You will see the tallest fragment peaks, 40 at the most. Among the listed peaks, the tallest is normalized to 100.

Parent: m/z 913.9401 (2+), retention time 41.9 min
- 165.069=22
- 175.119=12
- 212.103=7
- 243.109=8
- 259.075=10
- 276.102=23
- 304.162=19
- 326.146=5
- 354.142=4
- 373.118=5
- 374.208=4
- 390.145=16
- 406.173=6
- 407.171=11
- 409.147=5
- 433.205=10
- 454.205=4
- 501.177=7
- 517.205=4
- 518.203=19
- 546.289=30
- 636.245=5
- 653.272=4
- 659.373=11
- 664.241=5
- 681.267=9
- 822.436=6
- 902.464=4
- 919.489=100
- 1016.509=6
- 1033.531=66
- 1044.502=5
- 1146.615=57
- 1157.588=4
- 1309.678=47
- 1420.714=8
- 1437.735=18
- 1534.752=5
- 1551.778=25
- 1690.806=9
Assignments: 175.119 y1 +R, 304.162 y2 +E, 433.205 y3 +E, 546.289 y4 +L, 659.373 y5 +I, 822.436 y6 +Y, 919.489 y7 +P, 1033.531 y8 +N, 1146.615 y9 +L, 1309.678 y10 +Y, 1437.735 y11 +Q, 1551.778 y12 +N, 276.102 b2 +M(ox)Q, 390.145 b3 +N, 518.203 b4 +Q, 681.267 b5 +Y, 902.464 y7-NH3, 1016.509 y8-NH3, 1420.714 y11-NH3, 1534.752 y12-NH3, 212.103 b2-CH4SO, 259.075 b2-NH3, 326.146 b3-CH4SO, 373.118 b3-NH3, 454.205 b4-CH4SO, 501.177 b4-NH3, 664.241 b5-NH3, 653.272 a5, 243.109 int(QN), 374.208 int(PYI), 406.173 int(NQY)
Proposed peptide: M(ox)QNQYLNPYILEER 99%
PTMs: oxidation on M1
Molecular formula: C80H123N21O26S
Theoretical neutral mass: 1825.8669 Da
Mass error: -0.7 ppm
Backbone bonds with an ion: 12 of 13
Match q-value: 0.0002
Observed mass: 1825.866 Da
Termini: one end was not made by the enzyme
Residues whose order the peaks leave open: M1-Q2

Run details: Material from Prevotella intermedia ATCC 25611 = DSM 20706 was analysed. The sample: strain: ATCC 25611. The digest was prepared with trypsin. Instrument used: Orbitrap Fusion Lumos. Fragmentation used: HCD.